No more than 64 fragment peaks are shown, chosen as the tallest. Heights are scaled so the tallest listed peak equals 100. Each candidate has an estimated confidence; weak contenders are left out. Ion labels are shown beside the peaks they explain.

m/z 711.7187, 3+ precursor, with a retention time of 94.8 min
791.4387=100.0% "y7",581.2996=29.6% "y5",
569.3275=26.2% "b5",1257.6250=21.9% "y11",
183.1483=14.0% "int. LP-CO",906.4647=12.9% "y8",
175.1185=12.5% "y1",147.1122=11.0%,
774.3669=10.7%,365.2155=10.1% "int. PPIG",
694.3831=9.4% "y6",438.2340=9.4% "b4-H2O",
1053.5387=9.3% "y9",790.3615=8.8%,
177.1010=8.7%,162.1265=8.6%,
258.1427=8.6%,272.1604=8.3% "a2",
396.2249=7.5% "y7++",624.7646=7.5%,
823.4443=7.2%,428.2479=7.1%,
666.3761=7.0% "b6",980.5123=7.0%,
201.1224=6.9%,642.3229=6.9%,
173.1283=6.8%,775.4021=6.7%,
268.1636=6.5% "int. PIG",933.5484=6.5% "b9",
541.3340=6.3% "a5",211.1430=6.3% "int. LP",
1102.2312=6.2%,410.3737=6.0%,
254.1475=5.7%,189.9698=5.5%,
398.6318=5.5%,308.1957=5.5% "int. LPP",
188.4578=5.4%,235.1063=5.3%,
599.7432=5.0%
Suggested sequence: [Carbamidomethyl]-EIGVLPPIGFFDPLGFTTR
Reliability: 55%
Alternatives: E[Carbamidomethyl]IGVLPPIGFFDPLGFTTR (15%)
Measured neutral mass: 2132.134 Da

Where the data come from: The sample derives from Phaeodactylum tricornutum. The sample: material: cells. Protease: trypsin. Instrument for these spectra: Q Exactive Plus.